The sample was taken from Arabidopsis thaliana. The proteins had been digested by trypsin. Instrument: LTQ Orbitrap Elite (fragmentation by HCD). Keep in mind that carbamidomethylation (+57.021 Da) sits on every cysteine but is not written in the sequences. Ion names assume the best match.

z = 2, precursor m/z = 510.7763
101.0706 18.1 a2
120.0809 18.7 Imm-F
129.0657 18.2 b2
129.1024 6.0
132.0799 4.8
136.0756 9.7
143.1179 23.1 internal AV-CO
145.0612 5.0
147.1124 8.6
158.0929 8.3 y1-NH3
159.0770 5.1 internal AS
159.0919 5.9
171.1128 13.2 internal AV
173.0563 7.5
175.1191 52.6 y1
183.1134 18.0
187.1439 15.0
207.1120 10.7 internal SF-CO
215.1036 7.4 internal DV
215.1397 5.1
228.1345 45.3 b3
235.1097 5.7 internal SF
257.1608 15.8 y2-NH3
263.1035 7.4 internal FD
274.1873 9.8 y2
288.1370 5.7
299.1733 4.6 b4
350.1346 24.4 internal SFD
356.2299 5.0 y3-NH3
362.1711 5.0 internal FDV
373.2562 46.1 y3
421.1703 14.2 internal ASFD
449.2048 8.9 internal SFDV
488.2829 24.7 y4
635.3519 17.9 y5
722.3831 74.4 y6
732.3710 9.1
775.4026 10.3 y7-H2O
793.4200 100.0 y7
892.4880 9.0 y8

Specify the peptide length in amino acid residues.
10 residues long.

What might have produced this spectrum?
GAVASFDVVR (very high)

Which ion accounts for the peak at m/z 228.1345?
At m/z 228.1345: b3, corresponding to the first 3 residues (GAV), charge 1+.

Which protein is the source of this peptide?
Endoribonuclease Dicer homolog 1 (DCL1, Q9SP32), residues 1166 to 1175; the same sequence is also encoded elsewhere (other genes: 2).

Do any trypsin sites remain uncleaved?
None.